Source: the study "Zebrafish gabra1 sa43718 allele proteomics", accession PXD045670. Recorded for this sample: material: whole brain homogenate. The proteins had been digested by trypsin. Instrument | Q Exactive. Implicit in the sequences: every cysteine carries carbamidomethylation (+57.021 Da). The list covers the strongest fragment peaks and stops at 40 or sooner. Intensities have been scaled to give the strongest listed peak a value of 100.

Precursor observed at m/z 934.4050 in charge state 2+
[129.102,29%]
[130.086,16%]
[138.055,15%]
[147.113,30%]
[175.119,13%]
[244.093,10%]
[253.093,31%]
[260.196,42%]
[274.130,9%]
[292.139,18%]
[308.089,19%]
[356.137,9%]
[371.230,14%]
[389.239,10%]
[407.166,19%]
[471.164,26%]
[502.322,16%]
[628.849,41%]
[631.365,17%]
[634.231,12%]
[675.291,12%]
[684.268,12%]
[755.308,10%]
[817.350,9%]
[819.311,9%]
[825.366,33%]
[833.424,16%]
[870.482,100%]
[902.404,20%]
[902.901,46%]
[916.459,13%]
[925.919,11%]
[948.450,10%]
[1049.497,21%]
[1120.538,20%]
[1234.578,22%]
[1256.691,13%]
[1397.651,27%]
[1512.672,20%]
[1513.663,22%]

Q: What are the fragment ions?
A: 129.102: y1-H2O; 130.086: y1-NH3; 147.113: y1; 253.093: int HD; 260.196: y2; 292.139: b3-CH4SO; 356.137: b3; 371.230: y3-H2O; 389.239: y3; 407.166: b4-CH4SO; 471.164: b4; 502.322: y4; 631.365: y5; 634.231: b5; 684.268: b6-CH4SO; 755.308: b7-CH4SO; 819.311: b7; 825.366: y14^2; 833.424: y7; 902.404: precursor-CH4SO^2; 948.450: y8; 1049.497: y9; 1120.538: y10; 1234.578: y11; 1397.651: y12; 1512.672: y13; 1513.663: y13+i

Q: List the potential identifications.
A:
- AM[+15.9949]HDYNATDSDELELK - 99%

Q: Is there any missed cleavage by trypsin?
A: No site was missed.

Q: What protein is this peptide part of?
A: Myc box-dependent-interacting protein 1 (bin1a, A0A8M3B2G2), residues 518 to 533.

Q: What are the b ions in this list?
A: b3, b4, b5 and b7.